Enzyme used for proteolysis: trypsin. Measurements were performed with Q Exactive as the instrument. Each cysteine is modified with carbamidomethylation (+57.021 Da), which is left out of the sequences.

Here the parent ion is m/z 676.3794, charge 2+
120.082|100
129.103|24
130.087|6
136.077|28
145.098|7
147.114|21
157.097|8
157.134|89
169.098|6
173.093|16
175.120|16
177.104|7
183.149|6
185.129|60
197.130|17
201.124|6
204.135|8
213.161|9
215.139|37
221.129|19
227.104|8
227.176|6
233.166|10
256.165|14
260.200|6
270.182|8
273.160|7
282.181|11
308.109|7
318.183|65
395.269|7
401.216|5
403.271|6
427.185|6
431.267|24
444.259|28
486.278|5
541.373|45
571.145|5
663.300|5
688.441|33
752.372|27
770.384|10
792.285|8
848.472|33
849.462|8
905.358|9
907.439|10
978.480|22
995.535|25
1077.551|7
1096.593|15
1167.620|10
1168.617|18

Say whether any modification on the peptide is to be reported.
No, none to report.

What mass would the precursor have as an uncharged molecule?
Taking the proton mass 1.00728 off the m/z and then multiplying by 2 gives 1350.744 Da.

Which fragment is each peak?
y1 +K at 147.114, y2 +I at 260.200, y5 +PAL at 541.373, y6 +F at 688.441, y7 +C at 848.472, y8 +F at 995.535, y9 +T at 1096.593, y10 +A at 1167.620, b2 +AI at 185.129, b3 +A at 256.165, y1-H2O at 129.103, y1-NH3 at 130.087, b5-H2O at 486.278, a2 at 157.134, int(AT-CO) at 145.098, int(PA) at 169.098, int(AT) at 173.093, int(LI) at 227.176, int(PAL) at 282.181, int(FC) at 308.109, int(PALI) at 395.269, F immonium at 120.082

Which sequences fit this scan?
1. AIATFCFPALIK | 99%